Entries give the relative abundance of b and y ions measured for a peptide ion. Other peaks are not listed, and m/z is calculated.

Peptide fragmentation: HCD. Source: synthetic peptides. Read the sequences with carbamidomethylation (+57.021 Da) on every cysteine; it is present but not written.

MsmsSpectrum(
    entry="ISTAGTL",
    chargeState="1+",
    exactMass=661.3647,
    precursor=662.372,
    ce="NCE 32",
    data={132.102: (19, "y1"), 201.123: (61, "b2"), 233.150: (94, "y2"), 290.171: (45, "y3"), 302.171: (68, "b3"), 361.208: (23, "y4"), 373.208: (26, "b4"), 430.230: (19, "b5"), 462.256: (32, "y5"), 531.277: (100, "b6"), 549.288: (29, "y6")}
)

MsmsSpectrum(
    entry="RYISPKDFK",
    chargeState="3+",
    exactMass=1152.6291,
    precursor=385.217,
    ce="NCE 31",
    data={147.113: (42, "y1"), 260.648: (4, "b4(2+)"), 269.155: (3, "y4(2+)"), 294.181: (71, "y2"), 309.174: (3, "b5(2+)"), 317.682: (5, "y5(2+)"), 320.172: (62, "b2"), 409.208: (30, "y3"), 430.735: (52, "b7(2+)"), 433.256: (78, "b3"), 504.269: (9, "b8(2+)"), 520.288: (100, "b4"), 537.303: (19, "y4"), 617.341: (9, "b5"), 634.356: (55, "y5"), 721.388: (5, "y6"), 745.436: (7, "b6"), 860.462: (8, "b7")}
)

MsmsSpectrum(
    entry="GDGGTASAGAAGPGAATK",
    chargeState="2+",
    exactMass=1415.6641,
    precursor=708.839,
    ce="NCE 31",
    data={147.113: (6, "y1"), 173.056: (4, "b2"), 230.077: (7, "b3"), 248.160: (12, "y2"), 287.099: (6, "b4"), 319.198: (17, "y3"), 388.146: (11, "b5"), 390.235: (5, "y4"), 447.256: (4, "y5"), 459.183: (10, "b6"), 544.309: (35, "y6"), 546.215: (4, "b7"), 601.330: (61, "y7"), 617.253: (5, "b8"), 672.367: (48, "y8"), 743.405: (21, "y9"), 745.311: (2, "b10"), 800.426: (100, "y10"), 871.463: (61, "y11"), 958.495: (87, "y12"), 1029.532: (43, "y13"), 1130.580: (4, "y14"), 1244.623: (1, "y16")}
)

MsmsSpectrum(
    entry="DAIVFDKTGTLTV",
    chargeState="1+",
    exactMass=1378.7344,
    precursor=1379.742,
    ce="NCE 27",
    data={187.071: (11, "b2"), 300.155: (79, "b3"), 399.224: (68, "b4"), 546.292: (30, "b5"), 661.319: (22, "b6"), 719.430: (52, "y7"), 834.457: (30, "y8"), 890.462: (100, "b8"), 947.483: (31, "b9"), 981.525: (34, "y9"), 1048.531: (37, "b10"), 1080.594: (31, "y10"), 1161.615: (40, "b11"), 1262.663: (25, "b12"), 1264.715: (17, "y12")}
)

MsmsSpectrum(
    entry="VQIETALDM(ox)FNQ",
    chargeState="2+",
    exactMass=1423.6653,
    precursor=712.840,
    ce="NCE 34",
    data={147.076: (33, "y1"), 228.134: (100, "b2"), 261.119: (27, "y2"), 341.218: (18, "b3"), 408.188: (8, "y3"), 470.261: (8, "b4"), 555.223: (3, "y4"), 571.309: (3, "b5"), 642.346: (10, "b6"), 670.250: (2, "y5"), 755.430: (3, "b7"), 783.334: (1, "y6"), 870.457: (5, "b8"), 1017.492: (2, "b9")}
)

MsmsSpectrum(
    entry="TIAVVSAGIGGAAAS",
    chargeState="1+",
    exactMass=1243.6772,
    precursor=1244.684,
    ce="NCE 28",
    data={215.139: (19, "b2"), 286.176: (42, "b3"), 385.245: (100, "b4"), 433.204: (22, "y6"), 484.313: (48, "b5"), 603.310: (41, "y8"), 674.347: (22, "y9"), 699.404: (89, "b8"), 761.379: (41, "y10"), 812.488: (55, "b9"), 926.531: (30, "b11"), 997.568: (30, "b12"), 1068.605: (22, "b13")}
)

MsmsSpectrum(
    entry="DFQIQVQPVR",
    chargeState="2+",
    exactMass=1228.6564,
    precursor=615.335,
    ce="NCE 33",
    data={175.119: (18, "y1"), 263.103: (38, "b2"), 274.187: (2, "y2"), 371.240: (67, "y3"), 391.161: (63, "b3"), 499.299: (38, "y4"), 504.245: (12, "b4"), 598.367: (62, "y5"), 632.304: (3, "b5"), 726.426: (100, "y6"), 731.372: (3, "b6"), 839.510: (79, "y7"), 967.568: (17, "y8")}
)

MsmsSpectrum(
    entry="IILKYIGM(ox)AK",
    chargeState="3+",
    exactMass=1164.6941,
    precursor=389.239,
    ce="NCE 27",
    data={147.113: (10, "y1"), 218.150: (4, "y2"), 227.175: (23, "b2"), 413.728: (49, "y7(2+)"), 422.207: (29, "y4"), 470.270: (48, "y8(2+)"), 526.812: (43, "y9(2+)"), 535.291: (27, "y5"), 631.418: (5, "b5"), 698.354: (100, "y6"), 826.449: (28, "y7"), 939.533: (3, "y8")}
)

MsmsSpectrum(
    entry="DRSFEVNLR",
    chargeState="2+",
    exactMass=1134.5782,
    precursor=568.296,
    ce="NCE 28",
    data={175.119: (8, "y1"), 272.135: (4, "b2"), 288.203: (1, "y2"), 359.167: (1, "b3"), 402.246: (2, "y3"), 501.314: (9, "y4"), 510.783: (100, "y8(2+)"), 630.357: (4, "y5"), 635.278: (10, "b5"), 734.347: (4, "b6"), 777.425: (4, "y6"), 848.390: (7, "b7"), 864.457: (13, "y7"), 961.474: (6, "b8")}
)

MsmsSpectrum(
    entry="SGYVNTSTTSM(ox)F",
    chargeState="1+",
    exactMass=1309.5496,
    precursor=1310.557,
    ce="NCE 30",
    data={308.124: (85, "b3"), 313.122: (100, "y2"), 400.154: (46, "y3"), 407.193: (27, "b4"), 501.201: (31, "y4"), 602.249: (24, "y5"), 622.283: (32, "b6"), 689.281: (24, "y6"), 709.315: (26, "b7"), 790.329: (22, "y7")}
)

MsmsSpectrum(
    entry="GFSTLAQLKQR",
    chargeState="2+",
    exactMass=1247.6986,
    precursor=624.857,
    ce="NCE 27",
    data={175.119: (12, "y1"), 205.097: (19, "b2"), 292.129: (9, "b3"), 303.178: (19, "y2"), 372.230: (6, "y6(2+)"), 393.177: (6, "b4"), 428.772: (13, "y7(2+)"), 431.272: (22, "y3"), 479.296: (28, "y8(2+)"), 506.261: (5, "b5"), 522.812: (68, "y9(2+)"), 544.357: (22, "y4"), 577.298: (3, "b6"), 596.346: (10, "y10(2+)"), 672.415: (41, "y5"), 705.357: (3, "b7"), 743.452: (100, "y6"), 818.441: (4, "b8"), 856.536: (36, "y7"), 957.584: (18, "y8"), 1044.616: (25, "y9"), 1074.594: (5, "b10")}
)